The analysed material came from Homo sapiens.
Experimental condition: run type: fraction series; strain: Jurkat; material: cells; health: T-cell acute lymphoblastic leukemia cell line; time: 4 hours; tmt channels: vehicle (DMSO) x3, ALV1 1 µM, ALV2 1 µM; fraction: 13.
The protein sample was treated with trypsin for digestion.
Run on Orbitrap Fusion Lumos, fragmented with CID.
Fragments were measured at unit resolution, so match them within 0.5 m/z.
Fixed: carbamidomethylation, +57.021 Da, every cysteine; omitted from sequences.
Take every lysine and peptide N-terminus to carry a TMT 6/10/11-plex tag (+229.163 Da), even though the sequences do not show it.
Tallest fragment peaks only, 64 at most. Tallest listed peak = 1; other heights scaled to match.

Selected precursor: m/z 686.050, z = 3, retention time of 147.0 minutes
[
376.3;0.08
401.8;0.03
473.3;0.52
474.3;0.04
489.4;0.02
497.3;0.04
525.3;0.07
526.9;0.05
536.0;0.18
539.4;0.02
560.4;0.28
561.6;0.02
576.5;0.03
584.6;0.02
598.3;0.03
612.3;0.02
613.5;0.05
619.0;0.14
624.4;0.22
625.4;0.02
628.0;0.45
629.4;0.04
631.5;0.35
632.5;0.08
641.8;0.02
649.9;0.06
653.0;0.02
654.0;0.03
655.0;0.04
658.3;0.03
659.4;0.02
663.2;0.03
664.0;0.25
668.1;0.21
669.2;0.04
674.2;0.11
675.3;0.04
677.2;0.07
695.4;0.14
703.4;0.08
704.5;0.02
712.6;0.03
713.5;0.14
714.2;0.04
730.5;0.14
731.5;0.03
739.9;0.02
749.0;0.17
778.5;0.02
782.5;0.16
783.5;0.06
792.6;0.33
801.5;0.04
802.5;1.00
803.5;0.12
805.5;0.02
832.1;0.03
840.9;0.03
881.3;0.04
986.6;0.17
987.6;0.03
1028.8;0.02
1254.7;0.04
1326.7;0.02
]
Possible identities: {"SPSMAVPSPGWVASPK": "very high"}
PTMs: only the fixed ones | Elemental formula: C88[13C]8H152N20[15N]2O25S | Calculated mass: 2055.1229 Da | Intensity explained: 69% | Bond coverage: 9 of 15 | Protein: B-cell CLL/lymphoma 9-like protein (BCL9L, Q86UU0) | Residues: 997-1012 | Neutral mass: 2055.128 Da | Stretches of unproven order: S1-S3, M4-A5, P7-S8, P9-W11
Fragment matches: b6 = 802.5; y2 or a3 = 473.3; y10²⁺ = 628.0; y4 = 631.5; b14²⁺ = 792.6; y3 = 560.4; b11²⁺ = 664.0; y8²⁺ = 536.0; b13²⁺ = 749.0; b8 = 986.6; y10-H2O²⁺ = 619.0; y5 = 730.5; b6 M+1 = 803.5; y4 M+1 = 632.5; y1 = 376.3; b5 = 703.4; y4-H2O = 613.5; y10 = 1254.7; y5 M+1 = 731.5; y5-H2O = 712.6; b8 M+1 = 987.6; b5 M+1 = 704.5; y3 M+1 = 561.6; b11 = 1326.7; y13²⁺ = 778.5